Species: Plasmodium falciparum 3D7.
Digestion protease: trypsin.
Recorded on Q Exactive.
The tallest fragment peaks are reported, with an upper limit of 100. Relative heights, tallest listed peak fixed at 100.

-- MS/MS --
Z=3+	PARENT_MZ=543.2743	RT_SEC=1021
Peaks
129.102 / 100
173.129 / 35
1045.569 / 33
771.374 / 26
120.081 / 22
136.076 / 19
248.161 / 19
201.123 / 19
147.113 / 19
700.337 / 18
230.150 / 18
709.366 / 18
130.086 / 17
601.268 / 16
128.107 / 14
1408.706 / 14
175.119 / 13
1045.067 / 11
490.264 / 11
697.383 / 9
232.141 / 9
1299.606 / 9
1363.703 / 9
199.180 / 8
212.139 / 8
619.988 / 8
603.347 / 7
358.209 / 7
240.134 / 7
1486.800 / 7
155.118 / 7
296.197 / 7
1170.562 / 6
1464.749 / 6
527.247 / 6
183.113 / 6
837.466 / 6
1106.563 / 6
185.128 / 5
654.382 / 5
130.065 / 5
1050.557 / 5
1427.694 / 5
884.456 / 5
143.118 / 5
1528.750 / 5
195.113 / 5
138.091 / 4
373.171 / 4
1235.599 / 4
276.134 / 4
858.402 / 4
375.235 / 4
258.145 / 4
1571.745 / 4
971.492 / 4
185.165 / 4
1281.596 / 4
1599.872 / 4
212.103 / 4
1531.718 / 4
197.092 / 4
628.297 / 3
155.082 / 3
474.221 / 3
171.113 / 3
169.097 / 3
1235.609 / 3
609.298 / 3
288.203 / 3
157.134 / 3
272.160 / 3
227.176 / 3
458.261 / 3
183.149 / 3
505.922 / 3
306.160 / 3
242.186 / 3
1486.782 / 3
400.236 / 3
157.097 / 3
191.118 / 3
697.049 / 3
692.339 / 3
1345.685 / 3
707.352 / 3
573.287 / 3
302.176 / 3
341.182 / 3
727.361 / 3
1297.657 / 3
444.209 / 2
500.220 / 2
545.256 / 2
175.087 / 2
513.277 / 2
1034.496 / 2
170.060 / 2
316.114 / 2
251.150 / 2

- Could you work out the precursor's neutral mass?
  1626.801 Da, where the mass equals 3 times (m/z − 1.00728).

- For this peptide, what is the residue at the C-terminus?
  K (lysine).

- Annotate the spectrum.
  - 147.113: y1 +K
- 248.161: y2 +T
- 709.366: y5 +WFQ
- 837.466: y6 +K
- 1170.562: y9 +DAM(ox)
- 1299.606: y10 +E
- 1427.694: y11 +K
- 1528.750: y12 +T
- 201.123: b2 +VT
- 458.261: b4 +KE
- 573.287: b5 +D
- 129.102: y1-18
- 130.086: y1-17
- 230.150: y2-18
- 358.209: y3-18
- 692.339: y5-17
- 1106.563: y9-64
- 1235.609: y10-64
- 1281.596: y10-18
- 1363.703: y11-64
- 1464.749: y12-64
- 183.113: b2-18
- 727.361: b7-64
- 173.129: a2
- 316.114: int. EDA
- 373.171: int. KED
- 444.209: int. KEDA
- 474.221: int. TKED
- 120.081: immonium F

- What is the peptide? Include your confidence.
    VTKEDAM(ox)KWFQTK (secure)

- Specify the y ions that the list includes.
  y1, y2, y5, y6, y9, y10, y11 and y12.

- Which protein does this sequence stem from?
  60S ribosomal protein L11a, putative (PF3D7_0719600, Q8IBQ6), residues 154 to 166.

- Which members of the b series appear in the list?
  b2, b4 and b5.